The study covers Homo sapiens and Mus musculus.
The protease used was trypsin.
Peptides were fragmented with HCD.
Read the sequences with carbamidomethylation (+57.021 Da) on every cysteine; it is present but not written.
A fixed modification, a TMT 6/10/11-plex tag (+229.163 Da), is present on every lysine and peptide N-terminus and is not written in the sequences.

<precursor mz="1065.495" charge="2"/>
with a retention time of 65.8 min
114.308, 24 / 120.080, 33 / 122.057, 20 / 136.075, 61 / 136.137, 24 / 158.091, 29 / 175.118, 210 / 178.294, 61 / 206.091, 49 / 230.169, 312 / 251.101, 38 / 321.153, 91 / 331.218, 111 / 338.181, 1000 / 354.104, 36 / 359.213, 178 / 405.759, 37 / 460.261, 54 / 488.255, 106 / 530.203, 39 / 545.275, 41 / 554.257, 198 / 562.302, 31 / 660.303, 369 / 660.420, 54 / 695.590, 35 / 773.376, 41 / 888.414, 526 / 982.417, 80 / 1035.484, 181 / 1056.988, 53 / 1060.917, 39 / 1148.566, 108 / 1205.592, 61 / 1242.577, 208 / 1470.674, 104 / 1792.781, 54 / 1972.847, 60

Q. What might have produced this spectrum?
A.
1. EEGDLDFLGQQDTDYR - 0.99

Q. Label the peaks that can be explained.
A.
175.12 y1 +R
338.18 y2 +Y
554.26 y4 +TD
982.42 y8
1242.58 y10 +FL
1470.67 y12 +LD
359.21 b1 +E
488.26 b2 +E
545.28 b3 +G
660.30 b4 +D
773.38 b5 +L
888.41 b6 +D
1035.48 b7 +F
1148.57 b8 +L
1205.59 b9 +G
1792.78 b14
158.09 y1-NH3
321.15 y2-NH3
331.22 a1
460.26 a2
1056.99 precursor-NH3²⁺
120.08 imm(F)
136.08 imm(Y)
230.17 cleaved tag

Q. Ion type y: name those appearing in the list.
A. y1, y2, y4, y8, y10 and y12.